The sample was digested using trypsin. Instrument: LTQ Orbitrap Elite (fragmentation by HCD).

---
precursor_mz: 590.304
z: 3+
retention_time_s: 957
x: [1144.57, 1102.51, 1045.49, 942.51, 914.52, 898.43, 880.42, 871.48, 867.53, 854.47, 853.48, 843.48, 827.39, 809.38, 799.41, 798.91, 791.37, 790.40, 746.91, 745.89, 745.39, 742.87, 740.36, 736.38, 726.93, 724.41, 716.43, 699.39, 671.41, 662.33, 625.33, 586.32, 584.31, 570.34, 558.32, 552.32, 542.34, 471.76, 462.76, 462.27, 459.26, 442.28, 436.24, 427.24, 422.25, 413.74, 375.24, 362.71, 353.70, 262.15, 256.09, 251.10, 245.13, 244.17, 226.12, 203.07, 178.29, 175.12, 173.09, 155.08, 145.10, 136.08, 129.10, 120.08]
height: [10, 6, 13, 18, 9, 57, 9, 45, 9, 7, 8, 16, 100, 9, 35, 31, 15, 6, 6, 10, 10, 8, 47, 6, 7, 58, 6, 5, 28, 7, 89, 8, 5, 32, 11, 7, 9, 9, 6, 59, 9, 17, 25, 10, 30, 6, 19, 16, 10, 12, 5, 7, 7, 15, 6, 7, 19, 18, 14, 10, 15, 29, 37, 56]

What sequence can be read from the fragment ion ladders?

The precursor has m/z 590.304 and charge 3+, which gives a neutral mass of 1767.890 Da.

y ions, from the C-terminus, starting at water plus a proton (19.018):
y1 175.12: +156.10 = R
y2 262.15: +87.03 = S
y3 375.24: +113.09 = L/I
y4 462.27: +87.03 = S
y5 625.33: +163.06 = Y
y6 740.36: +115.03 = D
y7 827.39: +87.03 = S
y8 898.43: +71.04 = A
y9 1045.49: +147.06 = F
y10 1102.51: +57.02 = G
Going from the last y ion to the whole peptide (MH+): 666.39 = a stretch that the mass alone does not identify

Take a proton (1.007) as the start and read the b series from the N-terminus:
b2 173.09: +172.08 = a gap, perhaps A + T
b4 442.28: +269.19 = a gap, perhaps L/I + R
b5 570.34: +128.06 = Q
b7 724.41: +154.07 = a gap, perhaps G + P
b8 871.48: +147.07 = F
b9 942.51: +71.03 = A
b11 1144.57: +202.06 = a gap, perhaps A + M, or D + S

b 570.34 plus y 1102.51 differs from the neutral mass plus two protons by 97.05 = P

Partial sequence: {172.08}{269.19}QPGFASDYSLSR. Any L could be I.

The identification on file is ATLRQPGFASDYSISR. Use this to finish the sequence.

172.08 Da is AT, whose residues add up to 172.085.
269.19 Da is LR, whose residues add up to 269.185.
The whole peptide comes to 1767.890 Da, against 1767.890 measured.

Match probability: 99%
Labelled peaks: 120.08 is immonium F | 136.08 is immonium Y | 145.10 is a2 | 155.08 is b2-H2O | 173.09 is b2 | 175.12 is y1 | 203.07 is int. SD | 226.12 is int. QP | 245.13 is y2-NH3 | 251.10 is int. YS | 262.15 is y2 | 353.70 is b7-H2O^2 | 362.71 is b7^2 | 375.24 is y3 | 427.24 is b8-H2O^2 | 436.24 is b8^2 | 442.28 is b4 | 462.27 is y4 | 462.76 is b9-H2O^2 | 471.76 is b9^2 | 542.34 is a5 | 552.32 is b5-H2O | 570.34 is b5 | 625.33 is y5 | 724.41 is b7 | 740.36 is y6 | 790.40 is y14-NH3^2 | 798.91 is y14^2 | 799.41 is y14^2 isotope | 809.38 is y7-H2O | 827.39 is y7 | 843.48 is a8 | 871.48 is b8 | 880.42 is y8-H2O | 898.43 is y8 | 914.52 is a9 | 942.51 is b9 | 1045.49 is y9 | 1102.51 is y10 | 1144.57 is b11
Likely also present: KQYNQEITDLKQPVLVSQPK, 4+, precursor 589.83. Ions: 244.17 is y2 | 459.26 is y4 | 558.32 is y5 | 671.41 is y6 | 791.37 is b6 | 867.53 is y8